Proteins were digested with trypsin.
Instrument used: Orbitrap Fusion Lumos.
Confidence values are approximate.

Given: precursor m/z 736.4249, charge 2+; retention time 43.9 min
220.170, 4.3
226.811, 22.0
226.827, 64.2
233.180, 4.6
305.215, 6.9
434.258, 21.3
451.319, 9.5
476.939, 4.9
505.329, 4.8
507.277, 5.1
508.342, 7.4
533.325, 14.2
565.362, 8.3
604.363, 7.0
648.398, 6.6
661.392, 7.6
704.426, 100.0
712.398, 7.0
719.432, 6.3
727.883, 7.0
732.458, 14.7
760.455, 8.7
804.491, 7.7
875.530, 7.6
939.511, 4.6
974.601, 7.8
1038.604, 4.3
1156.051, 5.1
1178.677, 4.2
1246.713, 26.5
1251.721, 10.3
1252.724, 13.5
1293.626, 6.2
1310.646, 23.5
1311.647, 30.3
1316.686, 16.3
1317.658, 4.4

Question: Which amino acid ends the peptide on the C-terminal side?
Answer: Lysine [K].

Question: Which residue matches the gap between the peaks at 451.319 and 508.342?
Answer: gap=57.023; residue=glycine (G); residue mass=57.021

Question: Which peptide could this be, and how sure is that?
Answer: [TMTpro]-EVAGVM[Oxidation]GGK[TMTpro] - almost certain, 99%

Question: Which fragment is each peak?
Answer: 451.319 [y1], 508.342 [y2], 565.362 [y3], 712.398 [y4], 1038.604 [y8], 434.258 [b1], 533.325 [b2], 604.363 [b3], 661.392 [b4], 760.455 [b5], 648.398 [y4-CH4SO], 804.491 [y6-CH4SO], 875.530 [y7-CH4SO], 974.601 [y8-CH4SO], 505.329 [a2], 732.458 [a5], 704.426 [precursor-CH4SO 2+], 305.215 [whole tag]